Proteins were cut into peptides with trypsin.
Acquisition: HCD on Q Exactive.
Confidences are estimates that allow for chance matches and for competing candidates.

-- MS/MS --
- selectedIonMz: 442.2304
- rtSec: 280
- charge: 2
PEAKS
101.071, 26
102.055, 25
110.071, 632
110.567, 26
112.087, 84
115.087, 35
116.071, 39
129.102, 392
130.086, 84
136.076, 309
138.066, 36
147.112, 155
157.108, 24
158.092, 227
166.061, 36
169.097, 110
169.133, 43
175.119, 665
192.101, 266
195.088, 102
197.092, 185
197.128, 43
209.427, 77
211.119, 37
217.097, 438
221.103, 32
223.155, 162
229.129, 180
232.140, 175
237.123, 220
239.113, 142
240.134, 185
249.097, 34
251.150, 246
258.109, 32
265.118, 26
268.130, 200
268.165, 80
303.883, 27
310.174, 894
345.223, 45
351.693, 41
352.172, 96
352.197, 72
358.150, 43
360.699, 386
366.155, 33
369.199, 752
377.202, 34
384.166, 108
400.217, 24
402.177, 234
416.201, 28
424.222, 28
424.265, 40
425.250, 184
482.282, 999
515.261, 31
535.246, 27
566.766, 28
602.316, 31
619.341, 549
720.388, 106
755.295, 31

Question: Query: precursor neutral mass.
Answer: With 1.00728 as the proton mass, (m/z − 1.00728) × 2 = 882.446 Da.

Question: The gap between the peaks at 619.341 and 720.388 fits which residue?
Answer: Observed difference: 101.047. Matching residue: threonine (T). Residue mass: 101.048.

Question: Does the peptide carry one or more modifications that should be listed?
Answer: No modification to report.

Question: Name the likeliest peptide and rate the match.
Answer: YTHLHGR, 99%

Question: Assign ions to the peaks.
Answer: {"y1": 175.119, "y2": 232.140, "y3": 369.199, "y4": 482.282, "y5": 619.341, "y5²⁺": 310.174, "y6": 720.388, "y6²⁺": 360.699, "b2": 265.118, "b3": 402.177, "b4": 515.261, "y1-H2O": 157.108, "y1-NH3": 158.092, "y3-NH3": 352.172, "y5-NH3": 602.316, "y6-H2O²⁺": 351.693, "b3-H2O": 384.166, "a2": 237.123, "int. HG": 195.088, "int. TH-CO": 211.119, "int. TH-H2O": 221.103, "int. HL-CO": 223.155, "int. TH": 239.113, "int. HL": 251.150, "int. THL": 352.197, "imm(H)": 110.071, "imm(R-NH3)": 112.087, "imm(Y)": 136.076}

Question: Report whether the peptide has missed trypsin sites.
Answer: None.

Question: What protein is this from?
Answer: Valine--tRNA ligase, mitochondrial (VARS2, Q5ST30), residues 357 to 363.

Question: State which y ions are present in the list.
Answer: y1, y2, y3, y4, y5 and y6.